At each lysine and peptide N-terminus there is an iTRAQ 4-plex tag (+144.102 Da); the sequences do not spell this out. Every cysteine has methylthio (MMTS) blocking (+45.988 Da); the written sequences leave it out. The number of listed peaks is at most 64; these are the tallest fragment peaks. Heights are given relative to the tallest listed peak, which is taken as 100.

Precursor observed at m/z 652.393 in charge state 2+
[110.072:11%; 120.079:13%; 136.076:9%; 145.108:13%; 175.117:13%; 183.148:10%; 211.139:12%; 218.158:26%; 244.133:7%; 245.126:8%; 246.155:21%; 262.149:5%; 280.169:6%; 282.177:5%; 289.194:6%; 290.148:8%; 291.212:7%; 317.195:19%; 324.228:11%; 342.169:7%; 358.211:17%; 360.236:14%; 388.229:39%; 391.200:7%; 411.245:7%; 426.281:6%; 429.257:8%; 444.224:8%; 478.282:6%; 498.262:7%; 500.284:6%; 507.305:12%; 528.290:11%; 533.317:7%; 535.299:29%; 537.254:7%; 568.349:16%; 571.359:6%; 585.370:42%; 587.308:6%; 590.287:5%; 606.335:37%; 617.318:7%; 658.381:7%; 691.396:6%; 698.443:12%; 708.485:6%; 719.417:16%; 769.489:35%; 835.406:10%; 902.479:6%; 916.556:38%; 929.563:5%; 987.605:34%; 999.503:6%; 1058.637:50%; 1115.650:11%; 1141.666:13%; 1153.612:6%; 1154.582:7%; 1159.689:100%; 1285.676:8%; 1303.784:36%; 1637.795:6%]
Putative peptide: TAAFALPLLSR, 99%
Modified residues: only the fixed ones; Elemental formula: C58[13C]3H102N15[15N]O15; Calculated mass: 1302.7782 Da; Share of listed intensity explained: 61%; Backbone bonds with an ion: 9 of 10; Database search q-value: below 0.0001; Taxon: Acidithiobacillus ferrooxidans; Measured neutral mass: 1302.771 Da; Residues whose order the peaks leave open: P7-L8
Matched peaks: 120.079 (immonium F), 145.108 (whole tag), 175.117 (y1), 218.158 (a1), 245.126 (y2-NH3), 246.155 (b1), 262.149 (y2), 289.194 (a2), 290.148 (internal-AAF), 317.195 (b2), 324.228 (internal-LPL), 358.211 (y3-NH3), 360.236 (a3), 388.229 (b3), 507.305 (a4), 535.299 (b4), 568.349 (y5-NH3), 585.370 (y5), 606.335 (b5), 698.443 (y6), 719.417 (b6), 769.489 (y7), 916.556 (y8), 929.563 (b8), 987.605 (y9), 1058.637 (y10), 1303.784 (precursor)

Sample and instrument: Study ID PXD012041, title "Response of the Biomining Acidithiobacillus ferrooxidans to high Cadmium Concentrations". The sample comes from Acidithiobacillus ferrooxidans ATCC 53993. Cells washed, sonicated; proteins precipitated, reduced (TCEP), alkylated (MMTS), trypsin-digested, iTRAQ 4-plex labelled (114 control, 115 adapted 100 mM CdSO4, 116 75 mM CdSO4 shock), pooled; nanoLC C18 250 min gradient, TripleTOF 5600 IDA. Sample details: strain: ATCC 53993; material: cells; itraq mix: control (114), adapted to 100 mM CdSO4 (115), 60 min shock in 75 mM CdSO4 (116). Digestion: trypsin. Run on TripleTOF 5600.